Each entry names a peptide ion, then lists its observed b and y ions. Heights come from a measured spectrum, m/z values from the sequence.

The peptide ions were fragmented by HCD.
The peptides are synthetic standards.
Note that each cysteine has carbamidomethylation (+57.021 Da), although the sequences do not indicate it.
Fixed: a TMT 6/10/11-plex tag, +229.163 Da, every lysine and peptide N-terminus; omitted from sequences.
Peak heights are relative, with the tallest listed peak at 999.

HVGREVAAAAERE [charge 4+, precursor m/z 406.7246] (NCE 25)
* 184.118 [20] "b1++"
* 252.624 [70] "y4++"
* 270.159 [50] "b5+++"
* 288.143 [60] "y5++"
* 303.182 [70] "b6+++"
* 304.162 [70] "y2"
* 323.661 [20] "y6++"
* 326.861 [190] "b7+++"
* 350.540 [120] "b8+++"
* 367.229 [40] "b1"
* 374.219 [30] "b9+++"
* 404.735 [40] "b5++"
* 433.204 [280] "y3"
* 454.269 [180] "b6++"
* 489.788 [759] "b7++"
* 504.241 [619] "y4"
* 525.306 [999] "b8++"
* 560.825 [340] "b9++"
* 575.278 [290] "y5"
* 579.797 [40] "y11++"
* 596.343 [20] "b10++"
* 629.331 [10] "y12++"
* 646.315 [80] "y6"

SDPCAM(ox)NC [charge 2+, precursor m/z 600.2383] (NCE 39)
* 179.048 [240] "y1"
* 293.091 [150] "y2"
* 317.202 [80] "b1"
* 432.229 [999] "b2"
* 440.127 [20] "y3"
* 529.282 [100] "b3"
* 689.313 [390] "b4"
* 760.350 [420] "b5"
* 907.385 [30] "b6"

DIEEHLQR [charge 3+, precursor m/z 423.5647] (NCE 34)
* 175.119 [526] "y1"
* 277.164 [398] "y4++"
* 303.178 [398] "y2"
* 345.197 [376] "b1"
* 416.262 [999] "y3"
* 427.216 [247] "b5++"
* 458.281 [419] "b2"
* 553.320 [398] "y4"
* 587.324 [730] "b3"
* 682.363 [75] "y5"
* 716.366 [806] "b4"

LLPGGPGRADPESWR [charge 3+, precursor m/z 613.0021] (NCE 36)
* 175.119 [111] "y1"
* 343.254 [139] "b1"
* 448.230 [111] "y3"
* 456.338 [194] "b2"
* 489.308 [55] "b8++"
* 577.273 [28] "y4"
* 582.340 [999] "b10++"
* 610.413 [28] "b4"
* 667.434 [111] "b5"
* 674.326 [777] "y5"
* 691.334 [139] "y13++"
* 695.388 [139] "b12++"
* 738.904 [111] "b13++"
* 747.876 [55] "y14++"
* 831.944 [55] "b14++"
* 860.390 [55] "y7"